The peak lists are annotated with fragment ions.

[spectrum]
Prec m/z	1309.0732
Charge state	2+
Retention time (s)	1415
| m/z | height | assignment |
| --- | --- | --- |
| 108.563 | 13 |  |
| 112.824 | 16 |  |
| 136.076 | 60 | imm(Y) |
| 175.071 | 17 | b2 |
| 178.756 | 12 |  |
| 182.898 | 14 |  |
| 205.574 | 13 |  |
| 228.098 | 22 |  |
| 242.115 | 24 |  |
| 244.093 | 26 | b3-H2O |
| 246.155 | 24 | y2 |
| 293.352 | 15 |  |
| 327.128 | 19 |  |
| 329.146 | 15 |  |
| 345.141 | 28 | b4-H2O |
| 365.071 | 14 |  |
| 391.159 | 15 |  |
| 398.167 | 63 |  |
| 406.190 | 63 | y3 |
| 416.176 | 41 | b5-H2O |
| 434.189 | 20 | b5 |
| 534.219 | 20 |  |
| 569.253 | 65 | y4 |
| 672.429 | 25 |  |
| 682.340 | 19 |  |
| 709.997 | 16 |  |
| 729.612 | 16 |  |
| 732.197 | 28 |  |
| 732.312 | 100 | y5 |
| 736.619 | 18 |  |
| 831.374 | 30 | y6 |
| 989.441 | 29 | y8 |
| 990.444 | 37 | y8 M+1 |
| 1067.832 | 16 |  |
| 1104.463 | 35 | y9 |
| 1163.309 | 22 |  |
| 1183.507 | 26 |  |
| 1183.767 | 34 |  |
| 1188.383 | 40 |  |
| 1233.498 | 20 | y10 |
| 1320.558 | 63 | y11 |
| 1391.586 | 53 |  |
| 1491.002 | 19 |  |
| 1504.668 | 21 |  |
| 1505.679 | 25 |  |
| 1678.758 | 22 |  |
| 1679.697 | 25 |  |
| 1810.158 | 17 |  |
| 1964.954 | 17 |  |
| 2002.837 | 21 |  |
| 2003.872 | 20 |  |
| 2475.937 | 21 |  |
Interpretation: SSSTASM(ox)QLSSLTSEDSAVYYC(cam)AR, probability 0.90
Elemental formula: C106H169N29O44S2 | Theoretical neutral mass: 2616.1320 Da | Backbone bonds with an ion: 11 of 23 | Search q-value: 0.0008 | Residues the ladder does not order: S3-A5, S6-T13, S17-A18, A23-R24

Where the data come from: The proteins underwent trypsin digestion. Data were collected with HCD fragmentation on Q Exactive HF.